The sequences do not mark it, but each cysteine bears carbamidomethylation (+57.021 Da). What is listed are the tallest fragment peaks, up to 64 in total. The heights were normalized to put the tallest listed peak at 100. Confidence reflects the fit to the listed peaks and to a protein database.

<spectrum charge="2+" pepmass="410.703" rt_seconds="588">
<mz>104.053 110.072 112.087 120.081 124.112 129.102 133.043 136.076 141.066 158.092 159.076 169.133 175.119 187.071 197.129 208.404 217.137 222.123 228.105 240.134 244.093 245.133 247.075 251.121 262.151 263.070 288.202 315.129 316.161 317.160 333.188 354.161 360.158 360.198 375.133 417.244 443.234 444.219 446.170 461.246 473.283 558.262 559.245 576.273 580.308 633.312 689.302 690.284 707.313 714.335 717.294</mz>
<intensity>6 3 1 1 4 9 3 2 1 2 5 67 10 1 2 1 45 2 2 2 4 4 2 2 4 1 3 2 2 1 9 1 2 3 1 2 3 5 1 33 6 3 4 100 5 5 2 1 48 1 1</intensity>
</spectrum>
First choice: LMDQASR
Posterior probability: 99%
Other contenders: -
Modifications: none | Calculated mass: 819.3909 Da | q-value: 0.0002 | Precursor neutral mass: 819.391 Da
Assigned peaks: 104.053 = Imm-M | 112.087 = Imm-R-NH3 | 141.066 = internal-AS-H2O | 158.092 = y1-NH3 | 159.076 = internal-AS | 175.119 = y1 | 217.137 = a2 | 222.123 = y4-H2O 2+ | 244.093 = internal-DQ | 245.133 = b2 | 247.075 = internal-MD | 262.151 = y2 | 315.129 = internal-DQA | 316.161 = y3-NH3 | 333.188 = y3 | 354.161 = y6 2+ | 360.158 = b3 | 375.133 = internal-MDQ | 443.234 = y4-H2O | 444.219 = y4-NH3 | 446.170 = internal-MDQA | 461.246 = y4 | 558.262 = y5-H2O | 576.273 = y5 | 689.302 = y6-H2O | 690.284 = y6-NH3 | 707.313 = y6

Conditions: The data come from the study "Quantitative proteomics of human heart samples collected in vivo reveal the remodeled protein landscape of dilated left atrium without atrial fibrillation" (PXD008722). Material from Homo sapiens was analysed. Sample details: material: right atrium biopsy; clinical group: mitral valve regurgitation; fraction: 6. Proteins were digested with trypsin. The fragmentation method was HCD, and the measurements were made on Q Exactive.